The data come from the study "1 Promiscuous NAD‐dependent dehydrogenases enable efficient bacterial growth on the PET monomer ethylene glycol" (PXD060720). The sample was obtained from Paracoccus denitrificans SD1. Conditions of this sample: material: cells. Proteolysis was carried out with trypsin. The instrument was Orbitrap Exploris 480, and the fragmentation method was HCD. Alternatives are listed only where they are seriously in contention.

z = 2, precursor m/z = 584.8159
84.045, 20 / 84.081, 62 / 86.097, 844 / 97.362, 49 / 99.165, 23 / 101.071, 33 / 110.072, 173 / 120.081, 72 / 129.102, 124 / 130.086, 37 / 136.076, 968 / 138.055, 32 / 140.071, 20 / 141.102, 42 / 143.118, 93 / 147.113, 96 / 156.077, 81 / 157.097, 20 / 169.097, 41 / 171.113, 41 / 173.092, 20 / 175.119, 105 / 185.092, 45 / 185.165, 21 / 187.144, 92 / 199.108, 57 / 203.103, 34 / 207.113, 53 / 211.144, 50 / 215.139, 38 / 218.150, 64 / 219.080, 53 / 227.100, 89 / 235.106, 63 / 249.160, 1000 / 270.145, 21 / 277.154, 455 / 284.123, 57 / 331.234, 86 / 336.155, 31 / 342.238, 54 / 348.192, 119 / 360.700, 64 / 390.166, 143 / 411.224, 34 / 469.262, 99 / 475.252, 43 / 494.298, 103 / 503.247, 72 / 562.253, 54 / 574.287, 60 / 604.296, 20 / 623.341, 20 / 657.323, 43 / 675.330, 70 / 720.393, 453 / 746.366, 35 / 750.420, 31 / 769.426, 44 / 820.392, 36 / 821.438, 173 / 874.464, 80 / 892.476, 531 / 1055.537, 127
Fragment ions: {"Imm-E-H2O": 84.045, "Imm-K-NH3": 84.081, "Imm-L/I": 86.097, "y1-H2O": 129.102, "y1-NH3": 130.086, "Imm-Y": 136.076, "y1": 147.113, "int. TP-CO": 171.113, "int. AT": 173.092, "int. TP": 199.108, "int. YA-CO": 207.113, "y2": 218.150, "int. YA": 235.106, "a2": 249.160, "int. ATP": 270.145, "b2": 277.154, "y3": 331.234, "int. YAT": 336.155, "b3": 348.192, "y6(2+)": 360.700, "int. PEY": 390.166, "y7(2+)": 411.224, "y4": 494.298, "int. PEYL": 503.247, "int. PEYLA": 574.287, "y5": 623.341, "b6-H2O": 657.323, "b6": 675.330, "y6": 720.393, "b7-H2O": 820.392, "y7": 821.438, "y8-H2O": 874.464, "y8": 892.476, "y9": 1055.537}
Ranking:
  LYATPEYLAK [very strong]
Calculated mass: 1167.6176 Da | Precursor mass error: -0.3 ppm | Cleavages seen: 9 of 9 | Source protein: Transcriptional regulator, LysR family (Pden_3972, A1B944) | Position in protein: 171-180 | Precursor neutral mass: 1167.617 Da